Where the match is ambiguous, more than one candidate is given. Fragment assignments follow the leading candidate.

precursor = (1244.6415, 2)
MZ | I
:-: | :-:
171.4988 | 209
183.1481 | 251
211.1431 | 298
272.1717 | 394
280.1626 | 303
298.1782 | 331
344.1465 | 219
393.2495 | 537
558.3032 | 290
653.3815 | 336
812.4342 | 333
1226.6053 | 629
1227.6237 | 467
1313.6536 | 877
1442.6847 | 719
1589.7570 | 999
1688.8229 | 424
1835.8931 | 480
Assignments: 183.15 = a2, 211.14 = b2, 272.17 = y2, 393.25 = b4-H2O, 653.38 = b6, 812.43 = y8, 1226.61 = y13, 1313.65 = y14, 1442.68 = y15, 1589.76 = y16, 1688.82 = y17, 1835.89 = y18
Best match: IPISIEFVFESGSAQAGGNQALPR
Probability: 90%
Could also be: -
Modifications: none
Chemical formula: C111H174N30O35
Monoisotopic mass: 2487.2758 Da
Matched intensity: 78%
From protein: Mannosyl-oligosaccharide glucosidase (MOGS, Q13724)
Organism: Homo sapiens
Neutral mass: 2487.268 Da

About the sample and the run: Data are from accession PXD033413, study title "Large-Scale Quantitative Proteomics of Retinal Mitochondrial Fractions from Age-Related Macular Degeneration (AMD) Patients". The sample is from Homo sapiens. Sample conditions: material: retinal pigment epithelium, organelle-enriched fraction; clinical group: no AMD (Minnesota Grading System stage 1). The enzyme used for digestion was trypsin. MS instrument: Orbitrap Fusion Lumos.